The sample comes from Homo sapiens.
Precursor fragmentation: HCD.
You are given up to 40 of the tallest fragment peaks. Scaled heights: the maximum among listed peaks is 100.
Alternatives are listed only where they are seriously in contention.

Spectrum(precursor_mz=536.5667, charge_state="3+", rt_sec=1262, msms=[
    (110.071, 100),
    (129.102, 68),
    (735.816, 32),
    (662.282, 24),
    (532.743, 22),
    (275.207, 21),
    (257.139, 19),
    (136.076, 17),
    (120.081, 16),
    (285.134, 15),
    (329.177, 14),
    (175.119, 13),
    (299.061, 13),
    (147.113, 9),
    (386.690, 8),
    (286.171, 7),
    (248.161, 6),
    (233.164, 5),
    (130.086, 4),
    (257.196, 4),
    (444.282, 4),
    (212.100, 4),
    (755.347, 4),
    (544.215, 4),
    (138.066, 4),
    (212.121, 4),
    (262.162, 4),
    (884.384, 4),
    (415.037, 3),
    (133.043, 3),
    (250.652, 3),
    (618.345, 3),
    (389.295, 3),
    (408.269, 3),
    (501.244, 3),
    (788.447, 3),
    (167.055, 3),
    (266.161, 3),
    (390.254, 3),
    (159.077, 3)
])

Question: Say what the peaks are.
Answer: 175.119 (y1), 501.244 (y3), 329.177 (y4^2), 386.690 (y5^2), 532.743 (y7^2), 662.282 (y10^2), 735.816 (y11^2), 285.134 (b2), 544.215 (b5), 755.347 (y5-17), 884.384 (y6-17), 257.139 (a2), 110.071 (H immonium), 120.081 (F immonium), 136.076 (Y immonium)

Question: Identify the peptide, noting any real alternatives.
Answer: HFGSDYEDRYYR
Posterior probability: 0.99
Also possible: none found

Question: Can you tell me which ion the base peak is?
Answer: At m/z 110.071 the ion is H immonium, which denotes the immonium ion of histidine.

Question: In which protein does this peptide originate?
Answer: Major prion protein (PRNP, P04156), residues 140 to 151.